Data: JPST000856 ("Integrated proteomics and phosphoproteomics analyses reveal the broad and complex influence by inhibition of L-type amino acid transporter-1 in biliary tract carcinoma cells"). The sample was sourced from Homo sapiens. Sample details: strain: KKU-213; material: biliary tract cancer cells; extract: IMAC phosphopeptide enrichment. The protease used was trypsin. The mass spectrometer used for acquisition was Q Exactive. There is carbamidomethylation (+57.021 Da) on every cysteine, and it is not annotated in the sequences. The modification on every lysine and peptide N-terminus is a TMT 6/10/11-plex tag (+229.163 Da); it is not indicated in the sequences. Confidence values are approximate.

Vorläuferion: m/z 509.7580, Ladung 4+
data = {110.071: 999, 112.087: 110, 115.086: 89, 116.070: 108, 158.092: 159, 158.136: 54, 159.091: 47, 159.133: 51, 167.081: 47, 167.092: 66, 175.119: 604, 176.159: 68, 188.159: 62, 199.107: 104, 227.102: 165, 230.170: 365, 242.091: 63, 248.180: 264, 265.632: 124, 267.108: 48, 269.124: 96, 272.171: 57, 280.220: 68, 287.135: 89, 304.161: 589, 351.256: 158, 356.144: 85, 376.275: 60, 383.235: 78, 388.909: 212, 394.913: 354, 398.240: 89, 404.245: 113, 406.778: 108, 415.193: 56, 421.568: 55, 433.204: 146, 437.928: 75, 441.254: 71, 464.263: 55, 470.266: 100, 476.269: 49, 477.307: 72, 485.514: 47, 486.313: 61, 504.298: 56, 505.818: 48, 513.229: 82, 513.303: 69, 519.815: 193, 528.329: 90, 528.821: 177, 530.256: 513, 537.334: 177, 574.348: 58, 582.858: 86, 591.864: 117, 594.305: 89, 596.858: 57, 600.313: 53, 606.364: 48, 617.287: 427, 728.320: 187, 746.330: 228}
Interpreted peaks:
110.071 immonium H
112.087 immonium R-NH3
158.092 y1-NH3
159.091 immonium W
175.119 y1
199.107 int. PE-CO
227.102 int. PE
230.170 whole tag
265.632 y4^2
267.108 int. HE
287.135 y2-NH3
304.161 y2
356.144 int. PEE
406.778 b3-H3PO4^2
415.193 y3-H2O
433.204 y3
513.229 y4-NH3
528.329 b5-H3PO4^2
530.256 y4
596.858 b6-H3PO4^2
617.287 y5
728.320 y6-H2O
746.330 y6
Likeliest peptide: KRS[Phospho]WGHESPEER
How sure: 99%
Mods: phosphorylation on S3
Matched intensity: 58%
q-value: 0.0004
Measured neutral mass: 2035.003 Da